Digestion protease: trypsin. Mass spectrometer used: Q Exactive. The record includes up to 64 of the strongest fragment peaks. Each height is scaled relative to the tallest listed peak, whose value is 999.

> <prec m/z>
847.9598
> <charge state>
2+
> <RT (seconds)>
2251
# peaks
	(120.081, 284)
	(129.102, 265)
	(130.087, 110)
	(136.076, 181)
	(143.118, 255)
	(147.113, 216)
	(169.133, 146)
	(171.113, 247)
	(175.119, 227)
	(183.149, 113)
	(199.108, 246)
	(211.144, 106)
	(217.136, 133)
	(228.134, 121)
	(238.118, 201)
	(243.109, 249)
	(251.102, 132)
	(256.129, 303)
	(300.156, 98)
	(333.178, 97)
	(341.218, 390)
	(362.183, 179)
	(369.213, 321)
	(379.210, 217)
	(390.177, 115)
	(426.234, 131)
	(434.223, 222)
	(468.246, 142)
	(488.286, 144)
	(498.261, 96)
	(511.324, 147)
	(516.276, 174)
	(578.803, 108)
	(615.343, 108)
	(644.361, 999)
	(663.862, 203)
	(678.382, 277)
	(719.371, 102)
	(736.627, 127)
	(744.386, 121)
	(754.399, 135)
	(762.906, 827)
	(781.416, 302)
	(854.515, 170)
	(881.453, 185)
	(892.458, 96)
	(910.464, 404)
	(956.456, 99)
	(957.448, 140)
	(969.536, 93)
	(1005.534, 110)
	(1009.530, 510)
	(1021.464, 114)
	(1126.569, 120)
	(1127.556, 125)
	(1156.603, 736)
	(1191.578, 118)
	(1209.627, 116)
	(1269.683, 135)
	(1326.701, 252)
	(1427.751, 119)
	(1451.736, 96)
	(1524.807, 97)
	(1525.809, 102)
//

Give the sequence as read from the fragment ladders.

Converting the precursor at m/z 847.9598 (2+) to neutral mass gives 1693.905 Da.

From a start of water plus a proton (19.018), the y ions read from the C-terminal end:
y1 147.113: +128.095 = K
y ion 333.178: +186.065 = possibly W, or A + D, or E + G (order not shown)
y ion 434.223: +101.045 = T
y ion 644.361: +210.138 = possibly L/I + P (order not shown)
y ion 781.416: +137.055 = H
y ion 910.464: +129.048 = E
y ion 1009.530: +99.066 = V
y ion 1156.603: +147.073 = F
y ion 1269.683: +113.080 = L/I
y ion 1326.701: +57.018 = G
y ion 1427.751: +101.050 = T
y ion 1524.807: +97.056 = P
Mass difference, last y ion to MH+: 170.11 = possibly A + V, or G + L/I (order not shown)

b series (read from the N-terminus; start 1.007, a proton):
b2 171.113: +170.106 = possibly A + V, or G + L/I (order not shown)
b4 369.213: +198.100 = possibly P + T (order not shown)
b5 426.234: +57.021 = G

Combined: [170.106]PTGLFVEH[210.138]T[186.065]K. These steps give only the mass of each gap. L = Leu or Ile.

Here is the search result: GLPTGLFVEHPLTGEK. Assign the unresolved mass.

170.106 Da is GL, whose residues add up to 170.106.
210.138 Da is PL, whose residues add up to 210.137.
186.065 Da is GE, whose residues add up to 186.064.
Whole peptide: calculated 1693.904 Da, measured 1693.905.

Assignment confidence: confident, 99%
Matched peaks:
y1 +K: 147.113
y3 +GE: 333.178
y4 +T: 434.223
y6 +PL: 644.361
y7 +H: 781.416
y8 +E: 910.464
y9 +V: 1009.530
y10 +F: 1156.603
y10²⁺: 578.803
y11 +L: 1269.683
y12 +G: 1326.701
y12²⁺: 663.862
y13 +T: 1427.751
y14 +P: 1524.807
y14²⁺: 762.906
b2 +GL: 171.113
b4 +PT: 369.213
b5 +G: 426.234
y1-H2O: 129.102
y1-NH3: 130.087
y8-H2O: 892.458
y14-NH3²⁺: 754.399
a2: 143.118
a4: 341.218
internal LP-CO: 183.149
internal PT: 199.108
internal LP: 211.144
internal PTG-H2O: 238.118
internal PTG: 256.129
immonium F: 120.081
y14 13C: 1525.809